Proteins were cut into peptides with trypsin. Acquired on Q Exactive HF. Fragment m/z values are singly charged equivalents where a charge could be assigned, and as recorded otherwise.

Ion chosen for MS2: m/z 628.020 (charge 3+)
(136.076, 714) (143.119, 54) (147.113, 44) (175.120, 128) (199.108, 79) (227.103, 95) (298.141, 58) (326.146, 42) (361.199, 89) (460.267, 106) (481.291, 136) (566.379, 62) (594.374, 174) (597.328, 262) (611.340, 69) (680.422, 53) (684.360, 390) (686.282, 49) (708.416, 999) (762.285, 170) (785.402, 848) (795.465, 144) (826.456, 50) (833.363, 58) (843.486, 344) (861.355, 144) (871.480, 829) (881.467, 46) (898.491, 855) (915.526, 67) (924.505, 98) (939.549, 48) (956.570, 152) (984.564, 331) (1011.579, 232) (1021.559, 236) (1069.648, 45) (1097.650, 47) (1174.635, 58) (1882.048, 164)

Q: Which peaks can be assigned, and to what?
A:
708.416 → b7
898.491 → y7
785.402 → y6
871.480 → b8
136.076 → imm(Y)
684.360 → y5
843.486 → a8
984.564 → b9
597.328 → y4
1011.579 → y8
594.374 → b6
1882.048 → parent
956.570 → a9
481.291 → b5
175.120 → y1
460.267 → y3
361.199 → y2
566.379 → a6
1174.635 → y9
680.422 → a7
1097.650 → b10
881.467 → y7-17
1069.648 → a10
326.146 → internal TSH

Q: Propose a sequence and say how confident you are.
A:
- RPVAGLNYLLTSHVWR [0.99]

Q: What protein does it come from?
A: Probable phosphoketolase (xfp, A0ABY3YVD1), residues 513 to 528.

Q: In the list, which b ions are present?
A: b5, b6, b7, b8, b9 and b10.